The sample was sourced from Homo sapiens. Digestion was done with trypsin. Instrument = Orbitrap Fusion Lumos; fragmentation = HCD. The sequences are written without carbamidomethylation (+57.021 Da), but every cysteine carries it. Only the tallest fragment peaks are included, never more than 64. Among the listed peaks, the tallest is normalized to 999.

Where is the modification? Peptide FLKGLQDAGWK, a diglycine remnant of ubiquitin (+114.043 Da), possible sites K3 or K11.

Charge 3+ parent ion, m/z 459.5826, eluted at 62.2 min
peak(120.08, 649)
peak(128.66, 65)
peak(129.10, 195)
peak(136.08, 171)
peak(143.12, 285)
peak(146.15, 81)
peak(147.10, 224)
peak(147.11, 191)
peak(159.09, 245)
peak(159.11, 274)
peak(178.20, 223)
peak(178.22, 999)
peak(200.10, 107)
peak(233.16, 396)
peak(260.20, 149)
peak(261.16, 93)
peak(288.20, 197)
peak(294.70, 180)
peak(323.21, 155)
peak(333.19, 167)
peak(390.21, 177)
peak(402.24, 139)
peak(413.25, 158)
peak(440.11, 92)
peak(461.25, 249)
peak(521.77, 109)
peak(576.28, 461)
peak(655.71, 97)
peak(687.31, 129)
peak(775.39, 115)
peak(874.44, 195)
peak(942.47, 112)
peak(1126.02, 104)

The peptide is FLK[+114.0429]GLQDAGWK; the site is K3. Evidence: y4 at 461.25, y5 at 576.28 and y8 at 874.44. Fits K3. Does not fit K11.

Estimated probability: 99%
Fragment ions:
imm(F)	120.08
y1-H2O	129.10
y1	147.11
imm(W)	159.09
a2	233.16
b2	261.16
y2	333.19
y3	390.21
LK[+114.0429]G internal	413.25
y4	461.25
y5	576.28
y6-NH3	687.31
y8	874.44